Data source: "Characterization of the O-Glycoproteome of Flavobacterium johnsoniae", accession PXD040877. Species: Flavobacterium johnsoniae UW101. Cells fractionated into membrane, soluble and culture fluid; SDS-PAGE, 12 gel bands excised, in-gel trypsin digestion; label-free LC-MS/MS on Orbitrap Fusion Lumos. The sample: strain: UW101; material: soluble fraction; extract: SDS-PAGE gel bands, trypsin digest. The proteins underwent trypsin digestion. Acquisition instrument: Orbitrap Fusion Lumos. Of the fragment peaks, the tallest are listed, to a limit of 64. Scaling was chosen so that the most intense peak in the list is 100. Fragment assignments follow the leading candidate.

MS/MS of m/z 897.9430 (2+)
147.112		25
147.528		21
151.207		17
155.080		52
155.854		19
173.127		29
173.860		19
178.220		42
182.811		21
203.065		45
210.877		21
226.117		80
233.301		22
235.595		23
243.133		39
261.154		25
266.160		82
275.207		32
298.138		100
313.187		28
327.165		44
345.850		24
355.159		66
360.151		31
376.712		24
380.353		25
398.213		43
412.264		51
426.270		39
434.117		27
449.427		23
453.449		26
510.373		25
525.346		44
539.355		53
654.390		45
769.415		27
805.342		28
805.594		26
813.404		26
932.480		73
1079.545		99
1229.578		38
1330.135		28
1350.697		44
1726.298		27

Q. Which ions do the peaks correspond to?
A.
147.11  y(1)
275.21  y(2)
412.26  y(3)
525.35  y(4)
654.39  y(5)
769.42  y(6)
932.48  y(7)
1079.55  y(8)
1350.70  y(11)
203.07  b(2)
298.14  b(3)-H2O

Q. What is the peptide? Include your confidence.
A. DSLEGTLFYDELHKK
Match confidence: 99%

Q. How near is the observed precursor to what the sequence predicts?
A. Taking 897.9491 as the calculated m/z, the error equals -6.8 ppm.

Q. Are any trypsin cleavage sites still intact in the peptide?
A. Yes: after K14 (1 in all).

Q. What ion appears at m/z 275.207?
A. Peak m/z 275.207 -> y(2): the last 2 residues (KK), charge 1+.